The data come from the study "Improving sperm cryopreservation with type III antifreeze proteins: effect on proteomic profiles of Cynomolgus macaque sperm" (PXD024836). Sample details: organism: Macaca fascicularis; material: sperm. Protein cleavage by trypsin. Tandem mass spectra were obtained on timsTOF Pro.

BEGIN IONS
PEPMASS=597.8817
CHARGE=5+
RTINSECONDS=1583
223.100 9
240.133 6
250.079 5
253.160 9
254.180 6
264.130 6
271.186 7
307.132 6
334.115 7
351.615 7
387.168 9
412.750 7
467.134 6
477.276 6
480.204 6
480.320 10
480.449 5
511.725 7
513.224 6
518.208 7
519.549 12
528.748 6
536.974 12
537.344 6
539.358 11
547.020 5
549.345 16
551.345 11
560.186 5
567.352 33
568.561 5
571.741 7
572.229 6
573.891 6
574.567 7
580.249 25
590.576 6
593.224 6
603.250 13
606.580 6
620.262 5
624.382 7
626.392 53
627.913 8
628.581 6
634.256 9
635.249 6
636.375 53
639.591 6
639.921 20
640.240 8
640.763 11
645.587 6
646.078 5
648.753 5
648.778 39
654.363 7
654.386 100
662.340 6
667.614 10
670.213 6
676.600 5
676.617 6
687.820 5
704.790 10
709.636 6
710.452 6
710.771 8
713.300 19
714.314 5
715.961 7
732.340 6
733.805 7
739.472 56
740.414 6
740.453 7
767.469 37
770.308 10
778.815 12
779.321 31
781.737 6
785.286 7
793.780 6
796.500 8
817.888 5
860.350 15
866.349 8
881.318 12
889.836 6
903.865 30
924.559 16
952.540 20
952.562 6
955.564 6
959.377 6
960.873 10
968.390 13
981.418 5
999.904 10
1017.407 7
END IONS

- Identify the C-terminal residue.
  Arginine (R).

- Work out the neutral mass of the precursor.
  Evaluating 5 × (m/z − 1.00728) gives 2984.372 Da.

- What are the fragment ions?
  511.725: y_8++
580.249: y_9++ +H
387.168: y_9+++
648.778: y_10++ +H
713.300: y_11++ +E
778.815: y_12++ +M
519.549: y_12+++
860.350: y_13++ +Y
903.865: y_14++ +S
480.320: b_4+
567.352: b_5+ +S
654.386: b_6+ +S
767.469: b_7+ +I
412.750: b_8++ +G
952.540: b_9+ +Q
571.741: y_9-NH3++
704.790: y_11-NH3++
770.308: y_12-NH3++
959.377: y_15-NH3++
253.160: b_2-NH3+
549.345: b_5-H2O+
636.375: b_6-H2O+
539.358: a_5+
626.392: a_6+
739.472: a_7+
924.559: a_9+

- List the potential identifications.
  IRPISSIGQVQSYMEHHC[Carbamidomethyl]NNSTDRR
Reliability: 0.99

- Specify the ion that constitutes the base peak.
  The ion b_6+ gives the peak at m/z 654.386; it corresponds to the first 6 residues (IRPISS), charge 1+.

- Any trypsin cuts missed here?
  1 missed, following R24.